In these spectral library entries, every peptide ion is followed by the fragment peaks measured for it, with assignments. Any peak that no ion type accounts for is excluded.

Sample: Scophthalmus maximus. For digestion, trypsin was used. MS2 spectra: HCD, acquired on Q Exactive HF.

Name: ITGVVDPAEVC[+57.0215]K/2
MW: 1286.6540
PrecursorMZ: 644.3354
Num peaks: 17
129.102 23 y1-H2O+
147.113 17 y1+
187.144 42 a2+
197.129 9 b2-H2O+
215.139 43 b2+
254.150 30 b3-H2O+
258.145 18 int(TGV)
272.160 16 b3+
307.144 15 y2+
343.234 29 a4+
371.233 12 b4+
406.213 10 y3+
703.344 100 y6+
818.371 46 y7+
917.440 67 y8+
1073.528 64 y10+
1174.577 18 y11+
Confidence in the match: high

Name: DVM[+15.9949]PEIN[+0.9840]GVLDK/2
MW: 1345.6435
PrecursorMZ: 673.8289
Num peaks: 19
129.102 17 y1-H2O+
130.086 7 y1-NH3+
147.113 13 y1+
187.107 22 a2+
215.103 28 b2+
262.141 6 y2+
298.138 8 b3-CH4SO+
362.138 35 b3+
493.264 10 y9++
531.314 13 y5+
534.784 9 y10-CH4SO++
557.777 5 y10-H2O++
566.782 17 y10++
641.831 11 precursor-CH4SO++
646.341 28 y6+
759.426 14 y7+
888.467 7 y8+
967.513 7 y9-H2O+
985.521 100 y9+
Confidence in the match: high

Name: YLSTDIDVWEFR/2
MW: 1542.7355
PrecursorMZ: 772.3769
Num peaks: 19
120.081 8 imm. F
136.076 89 imm. Y
175.119 10 y1+
201.124 7 int(LS)
249.160 96 a2+
277.155 32 b2+
304.114 6 int(STD)
322.187 12 y2+
364.187 7 b3+
451.230 7 y3+
637.310 19 y4+
736.378 22 y5+
851.406 36 y6+
964.491 24 y7+
1079.518 27 y8+
1180.562 24 y9+
1249.593 5 y10-H2O+
1267.596 100 y10+
1380.684 7 y11+
Confidence in the match: high

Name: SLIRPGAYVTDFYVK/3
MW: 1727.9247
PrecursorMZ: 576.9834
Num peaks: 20
120.081 51 imm. F
129.102 23 y1-H2O+
130.087 12 y1-NH3+
136.076 67 imm. Y
147.112 28 y1+
173.128 100 a2+
201.123 36 b2+
246.183 15 y2+
364.149 13 int(TDF)
409.247 12 y3+
556.316 20 y4+
671.338 17 y5+
695.422 34 b7+
755.892 6 y13-H2O++
764.916 54 y13++
772.388 51 y6+
830.488 17 a8+
858.482 55 b8+
871.464 16 y7+
957.539 7 b9+
Confidence in the match: high